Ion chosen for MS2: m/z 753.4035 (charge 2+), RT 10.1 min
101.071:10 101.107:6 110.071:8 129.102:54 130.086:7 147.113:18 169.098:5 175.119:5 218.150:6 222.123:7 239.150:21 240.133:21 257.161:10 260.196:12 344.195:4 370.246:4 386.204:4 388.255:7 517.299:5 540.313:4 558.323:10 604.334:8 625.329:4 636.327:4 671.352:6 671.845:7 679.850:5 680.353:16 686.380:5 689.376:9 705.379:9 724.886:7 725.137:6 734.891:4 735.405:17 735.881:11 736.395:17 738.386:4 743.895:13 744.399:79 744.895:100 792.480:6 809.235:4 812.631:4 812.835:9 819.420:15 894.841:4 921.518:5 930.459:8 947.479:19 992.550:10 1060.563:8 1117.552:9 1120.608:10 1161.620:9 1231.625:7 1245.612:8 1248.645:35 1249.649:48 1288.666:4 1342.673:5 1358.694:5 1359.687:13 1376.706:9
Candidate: QKEQAEYRAALAK (90%)
Formula: C65H108N20O21; Calculated monoisotopic mass: 1504.7998 Da; Mass error: -4.9 ppm; Share of listed intensity explained: 57%; Bond coverage: 7 of 12; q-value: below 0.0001; Taxon: Akkermansia muciniphila; Residues whose order the peaks leave open: E6-L11
Peak assignments: 101.07 a1, 101.11 K immonium, 129.10 y1-H2O, 130.09 y1-NH3, 147.11 y1, 218.15 y2, 239.15 b2-H2O, 240.13 b2-NH3, 257.16 b2, 386.20 b3, 625.33 y11 2+, 636.33 b11-NH3 2+, 671.35 b12-H2O 2+, 671.85 b12-NH3 2+, 680.35 b12 2+, 689.38 y12 2+, 744.40 p-H2O 2+, 744.90 p-NH3 2+, 921.52 y8, 992.55 y9, 1120.61 y10, 1249.65 y11, 1288.67 b11, 1342.67 b12-NH3

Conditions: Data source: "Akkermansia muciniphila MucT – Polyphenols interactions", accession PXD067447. The biological material was derived from Akkermansia muciniphila ATCC BAA-835. Conditions of this sample: strain: MucT (ATCC BAA-835); material: cells; medium: basal medium; treatment: vehicle control; time: 12 h. Protease used: trypsin. The peptide ions were fragmented by HCD; the mass spectrometer was Orbitrap Exploris 480.